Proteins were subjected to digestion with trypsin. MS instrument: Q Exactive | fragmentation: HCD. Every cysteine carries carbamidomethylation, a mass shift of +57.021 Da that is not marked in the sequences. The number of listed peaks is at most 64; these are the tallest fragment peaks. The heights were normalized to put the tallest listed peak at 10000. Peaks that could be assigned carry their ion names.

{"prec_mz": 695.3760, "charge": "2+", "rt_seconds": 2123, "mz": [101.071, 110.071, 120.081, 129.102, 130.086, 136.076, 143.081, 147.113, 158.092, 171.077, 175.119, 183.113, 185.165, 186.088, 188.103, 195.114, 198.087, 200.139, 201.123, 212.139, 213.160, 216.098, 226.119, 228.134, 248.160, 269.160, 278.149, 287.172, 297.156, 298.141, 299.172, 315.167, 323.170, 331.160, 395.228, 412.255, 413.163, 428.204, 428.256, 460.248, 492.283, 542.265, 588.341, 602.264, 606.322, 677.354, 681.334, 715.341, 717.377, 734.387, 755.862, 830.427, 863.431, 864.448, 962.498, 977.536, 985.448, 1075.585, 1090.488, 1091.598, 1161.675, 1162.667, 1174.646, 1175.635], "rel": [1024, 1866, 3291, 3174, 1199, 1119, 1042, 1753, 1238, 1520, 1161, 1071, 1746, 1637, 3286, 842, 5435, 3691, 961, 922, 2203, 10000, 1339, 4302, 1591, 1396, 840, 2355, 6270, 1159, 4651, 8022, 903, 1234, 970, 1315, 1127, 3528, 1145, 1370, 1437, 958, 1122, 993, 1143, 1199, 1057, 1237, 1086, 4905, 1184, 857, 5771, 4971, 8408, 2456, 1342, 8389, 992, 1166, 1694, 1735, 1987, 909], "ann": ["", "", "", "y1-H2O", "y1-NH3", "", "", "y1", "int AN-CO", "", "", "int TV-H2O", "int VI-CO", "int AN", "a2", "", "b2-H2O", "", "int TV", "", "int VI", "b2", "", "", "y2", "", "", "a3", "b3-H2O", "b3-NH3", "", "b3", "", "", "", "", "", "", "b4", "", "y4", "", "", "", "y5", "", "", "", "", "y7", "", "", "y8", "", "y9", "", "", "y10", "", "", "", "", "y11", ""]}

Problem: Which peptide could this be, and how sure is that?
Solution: NTVIVEGANMLTK (confidence 0.99)

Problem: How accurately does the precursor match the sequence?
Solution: The expected m/z is 695.3740, making the error +2.9 ppm.

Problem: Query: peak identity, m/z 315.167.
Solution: The ion at m/z 315.167 is b3, corresponding to the first 3 residues (NTV), charge 1+.

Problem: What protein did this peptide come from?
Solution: Large ribosomal subunit protein uL24 (rplX, B0MGU8, Anaerostipes caccae), residues 34 to 46.

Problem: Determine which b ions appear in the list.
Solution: b2, b3 and b4.